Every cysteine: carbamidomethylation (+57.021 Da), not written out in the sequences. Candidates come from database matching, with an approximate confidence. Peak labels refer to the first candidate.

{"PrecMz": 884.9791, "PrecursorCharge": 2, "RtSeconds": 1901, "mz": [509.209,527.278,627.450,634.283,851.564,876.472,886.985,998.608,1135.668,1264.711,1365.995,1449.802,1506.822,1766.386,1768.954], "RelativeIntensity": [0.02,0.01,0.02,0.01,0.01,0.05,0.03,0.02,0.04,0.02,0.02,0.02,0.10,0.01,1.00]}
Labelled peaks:
m/z 627.450: y(5)
m/z 998.608: y(8)
m/z 1135.668: y(9)
m/z 1264.711: y(10)
m/z 1449.802: y(12)
m/z 1506.822: y(13)
m/z 634.283: b(6)
m/z 876.472: precursor-NH3(2+)
First choice: YVGGQEHFAH(+15.99)LLILR
Estimated confidence: 35%
Other contenders: anything else 65%
Measured neutral mass: 1767.944 Da

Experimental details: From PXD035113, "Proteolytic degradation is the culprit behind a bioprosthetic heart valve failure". Sample from Homo sapiens. The protein sample was treated with trypsin for digestion. Spectra from maXis.